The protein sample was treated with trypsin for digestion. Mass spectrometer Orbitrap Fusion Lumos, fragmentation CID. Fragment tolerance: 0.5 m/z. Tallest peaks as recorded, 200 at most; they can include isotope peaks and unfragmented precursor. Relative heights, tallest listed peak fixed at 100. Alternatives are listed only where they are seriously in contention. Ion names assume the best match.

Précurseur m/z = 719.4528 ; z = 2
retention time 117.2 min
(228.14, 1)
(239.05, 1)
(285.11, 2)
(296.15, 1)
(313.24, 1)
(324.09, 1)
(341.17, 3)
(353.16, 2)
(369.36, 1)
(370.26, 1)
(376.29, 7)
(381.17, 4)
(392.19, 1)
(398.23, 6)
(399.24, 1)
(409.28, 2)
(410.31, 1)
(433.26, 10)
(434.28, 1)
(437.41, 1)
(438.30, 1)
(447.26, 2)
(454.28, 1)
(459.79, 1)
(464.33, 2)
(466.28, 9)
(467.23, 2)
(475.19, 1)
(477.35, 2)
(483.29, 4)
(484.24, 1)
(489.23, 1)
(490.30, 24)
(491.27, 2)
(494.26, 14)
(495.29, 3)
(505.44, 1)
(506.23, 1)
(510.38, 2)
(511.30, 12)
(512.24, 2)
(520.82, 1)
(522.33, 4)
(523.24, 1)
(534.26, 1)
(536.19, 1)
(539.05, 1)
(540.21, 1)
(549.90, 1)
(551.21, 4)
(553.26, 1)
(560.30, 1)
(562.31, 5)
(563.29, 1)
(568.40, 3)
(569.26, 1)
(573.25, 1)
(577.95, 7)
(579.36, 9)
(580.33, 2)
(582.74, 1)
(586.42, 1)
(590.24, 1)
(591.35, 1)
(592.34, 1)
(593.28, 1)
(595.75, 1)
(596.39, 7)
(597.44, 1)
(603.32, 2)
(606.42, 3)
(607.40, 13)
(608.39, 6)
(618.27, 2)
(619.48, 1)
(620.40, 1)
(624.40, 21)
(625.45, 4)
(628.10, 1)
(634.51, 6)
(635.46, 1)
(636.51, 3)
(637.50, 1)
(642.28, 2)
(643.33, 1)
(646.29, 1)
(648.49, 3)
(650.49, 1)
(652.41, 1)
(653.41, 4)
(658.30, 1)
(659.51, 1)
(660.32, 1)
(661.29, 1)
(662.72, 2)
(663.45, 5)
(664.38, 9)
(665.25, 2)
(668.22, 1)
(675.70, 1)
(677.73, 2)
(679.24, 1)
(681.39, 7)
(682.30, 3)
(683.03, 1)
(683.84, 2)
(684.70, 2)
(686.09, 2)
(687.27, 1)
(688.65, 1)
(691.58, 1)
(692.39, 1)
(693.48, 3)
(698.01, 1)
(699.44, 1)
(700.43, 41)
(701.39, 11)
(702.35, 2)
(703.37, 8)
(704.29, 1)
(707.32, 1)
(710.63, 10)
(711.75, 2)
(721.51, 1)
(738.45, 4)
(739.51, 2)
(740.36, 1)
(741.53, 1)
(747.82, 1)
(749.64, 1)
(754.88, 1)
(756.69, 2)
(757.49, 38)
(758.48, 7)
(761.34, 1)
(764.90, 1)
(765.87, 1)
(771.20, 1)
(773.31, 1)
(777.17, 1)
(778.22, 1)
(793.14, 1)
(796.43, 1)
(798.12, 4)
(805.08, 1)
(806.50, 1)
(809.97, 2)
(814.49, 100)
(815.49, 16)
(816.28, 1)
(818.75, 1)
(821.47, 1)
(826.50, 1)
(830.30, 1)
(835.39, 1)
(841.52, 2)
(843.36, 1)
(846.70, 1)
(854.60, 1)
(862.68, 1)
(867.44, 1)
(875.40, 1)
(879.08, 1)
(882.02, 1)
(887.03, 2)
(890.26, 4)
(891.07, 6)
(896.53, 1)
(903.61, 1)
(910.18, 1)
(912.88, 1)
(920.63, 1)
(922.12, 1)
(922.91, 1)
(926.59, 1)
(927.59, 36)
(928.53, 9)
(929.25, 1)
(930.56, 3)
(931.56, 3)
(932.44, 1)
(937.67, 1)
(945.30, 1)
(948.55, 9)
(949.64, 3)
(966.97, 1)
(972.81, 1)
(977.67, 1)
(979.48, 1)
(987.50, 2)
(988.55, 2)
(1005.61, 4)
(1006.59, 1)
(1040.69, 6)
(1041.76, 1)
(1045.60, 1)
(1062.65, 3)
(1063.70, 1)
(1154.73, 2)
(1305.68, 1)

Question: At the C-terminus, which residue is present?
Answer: K = lysine.

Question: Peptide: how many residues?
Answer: The peptide is 13 residues long.

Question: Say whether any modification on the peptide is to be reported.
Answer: Yes, it is modified: a TMT 6/10/11-plex tag on K13.

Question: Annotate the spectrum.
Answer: [(376.29, "y(1)"), (381.17, "b(4)-NH3"), (398.23, "b(4)"), (399.24, "b(4) isotope"), (433.26, "y(2)"), (434.28, "y(2) isotope"), (483.29, "a(5)"), (490.30, "y(3)"), (491.27, "y(3) isotope"), (494.26, "b(5)-NH3"), (495.29, "b(5)-NH3 isotope"), (511.30, "b(5)"), (512.24, "b(5) isotope"), (577.95, "y(10)++"), (596.39, "a(6)"), (606.42, "b(6)-H2O"), (607.40, "b(6)-NH3"), (608.39, "b(6)-NH3 isotope"), (624.40, "b(6)"), (625.45, "b(6) isotope"), (634.51, "y(11)++"), (653.41, "a(7)"), (663.45, "b(7)-H2O"), (664.38, "b(7)-NH3"), (665.25, "b(7)-NH3 isotope"), (681.39, "b(7)"), (682.30, "b(7) isotope"), (700.43, "y(5)"), (701.39, "y(5) isotope"), (710.63, "precursor-H2O++"), (738.45, "b(8)"), (739.51, "b(8) isotope"), (757.49, "y(6)"), (758.48, "y(6) isotope"), (814.49, "y(7)"), (815.49, "y(7) isotope"), (927.59, "y(8)"), (928.53, "y(8) isotope"), (930.56, "b(10)-H2O"), (931.56, "b(10)-NH3"), (932.44, "b(10)-NH3 isotope"), (948.55, "b(10)"), (949.64, "b(10) isotope"), (987.50, "b(11)-H2O"), (1005.61, "b(11)"), (1006.59, "b(11) isotope"), (1040.69, "y(9)"), (1041.76, "y(9) isotope"), (1062.65, "b(12)"), (1063.70, "b(12) isotope"), (1154.73, "y(10)")]

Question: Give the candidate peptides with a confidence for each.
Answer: LGINLLGGPLGGK[+229.1629], 99%

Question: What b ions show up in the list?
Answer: b4, b5, b6, b7, b8, b10, b11 and b12.

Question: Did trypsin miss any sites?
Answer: Zero.

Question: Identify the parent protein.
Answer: Serine/threonine-protein kinase Nek9 (NEK9, Q8TD19), residues 638 to 650.

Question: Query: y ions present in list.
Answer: y1, y2, y3, y5, y6, y7, y8, y9, y10 and y11.